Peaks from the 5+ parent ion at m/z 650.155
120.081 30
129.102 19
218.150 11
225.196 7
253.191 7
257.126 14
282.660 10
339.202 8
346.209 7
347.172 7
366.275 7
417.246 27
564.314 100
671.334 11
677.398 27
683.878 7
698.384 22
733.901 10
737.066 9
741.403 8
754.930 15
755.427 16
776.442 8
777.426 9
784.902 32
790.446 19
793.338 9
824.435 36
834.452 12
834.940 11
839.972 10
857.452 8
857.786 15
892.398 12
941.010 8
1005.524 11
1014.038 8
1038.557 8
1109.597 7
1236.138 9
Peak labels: 120.081: imm F | 129.102: y1-18 | 218.150: y2 | 257.126: b3 | 282.660: y5^2 | 339.202: y6^2 | 346.209: y3 | 347.172: int(FAQ) | 417.246: y4 | 564.314: y5 | 677.398: y6 | 683.878: y12^2 | 698.384: b13^2 | 737.066: b21^3 | 754.930: b14^2 | 755.427: b14^2+i | 784.902: y14^2 | 790.446: b15^2 | 824.435: b23^3 | 839.972: b16^2 | 857.452: b24^3 | 857.786: b24^3+i | 941.010: b18^2 | 1005.524: b19^2 | 1038.557: y9 | 1109.597: y10 | 1236.138: b23^2
Possible peptides:
1. AANIDLDRKVLADLAVSDEKAFDVIFAQAK	99%
Formula: C145H236N38O46
Monoisotopic mass: 3245.7296 Da
Share of listed intensity explained: 80%
Bond coverage: 15 of 29
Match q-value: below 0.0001
Source protein: Large ribosomal subunit protein bL20 (rplT, B2ULJ1)
Location: 85-114
Organism: Akkermansia muciniphila
Residues whose order the peaks leave open: A1-N3, I4-D13, S17-D18, F22-D23, A29-K30

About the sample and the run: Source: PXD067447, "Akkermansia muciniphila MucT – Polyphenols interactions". Material from Akkermansia muciniphila ATCC BAA-835 was analysed. Experimental condition: strain: MucT (ATCC BAA-835); material: cells; medium: basal medium; treatment: vehicle control; time: 12 h. Cleavage enzyme: trypsin. Spectra from Orbitrap Exploris 480, fragmentation method HCD.